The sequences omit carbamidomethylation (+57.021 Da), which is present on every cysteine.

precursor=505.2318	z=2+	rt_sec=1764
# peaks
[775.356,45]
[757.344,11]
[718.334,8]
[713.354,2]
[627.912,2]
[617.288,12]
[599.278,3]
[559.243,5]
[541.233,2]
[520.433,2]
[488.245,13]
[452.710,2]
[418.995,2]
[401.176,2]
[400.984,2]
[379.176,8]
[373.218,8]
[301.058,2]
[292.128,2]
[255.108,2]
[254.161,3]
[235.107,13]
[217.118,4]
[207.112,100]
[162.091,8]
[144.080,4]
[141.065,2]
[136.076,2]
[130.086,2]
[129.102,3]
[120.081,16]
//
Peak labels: {"immonium F": 120.081, "a2": 207.112, "y2": 217.118, "b2": 235.107, "internal-RP": 254.161, "b3": 292.128, "y3": 373.218, "y7-H2O²⁺": 379.176, "internal-EDR": 401.176, "y8-H2O²⁺": 452.710, "y4": 488.245, "y5-H2O": 599.278, "y5": 617.288, "y6": 718.334, "y7-H2O": 757.344, "y7": 775.356}
Best match: SFGTEDRPT
Estimated confidence: confident, 99%
Molecular formula: C42H64N12O17 | Error: -2.2 ppm | Share of listed intensity explained: 86%

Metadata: The biological source of the sample is Homo sapiens. Fragmented using HCD.